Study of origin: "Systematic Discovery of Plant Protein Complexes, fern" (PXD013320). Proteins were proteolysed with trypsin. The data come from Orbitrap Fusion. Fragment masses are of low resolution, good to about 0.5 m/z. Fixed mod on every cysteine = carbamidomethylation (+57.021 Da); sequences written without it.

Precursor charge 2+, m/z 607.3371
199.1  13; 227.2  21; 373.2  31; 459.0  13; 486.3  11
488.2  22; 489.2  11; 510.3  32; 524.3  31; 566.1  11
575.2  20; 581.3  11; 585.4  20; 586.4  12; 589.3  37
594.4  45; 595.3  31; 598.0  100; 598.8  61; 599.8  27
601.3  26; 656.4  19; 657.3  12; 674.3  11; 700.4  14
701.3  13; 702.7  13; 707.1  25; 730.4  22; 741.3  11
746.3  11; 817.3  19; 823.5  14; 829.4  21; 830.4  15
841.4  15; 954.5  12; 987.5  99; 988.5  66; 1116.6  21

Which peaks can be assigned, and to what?
199.1	a2
227.2	b2
373.2	y3
598.0	prec-H2O²⁺
601.3	y5
730.4	y6
829.4	y7
841.4	b8
954.5	b9
987.5	y9
988.5	y9 M+1
1116.6	y10

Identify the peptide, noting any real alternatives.
PEGTVEVELIK
How sure: 99%

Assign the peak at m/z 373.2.
You are looking at y3 at m/z 373.2, which corresponds to the last 3 residues (LIK), charge 1+.

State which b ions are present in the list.
b2, b8 and b9.

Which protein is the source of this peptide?
C2 domain-containing protein (KP509_01G070400, A0A8T2VI06), residues 66 to 76; it is shared, with other genes numbering 1.

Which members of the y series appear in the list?
y3, y5, y6, y7, y9 and y10.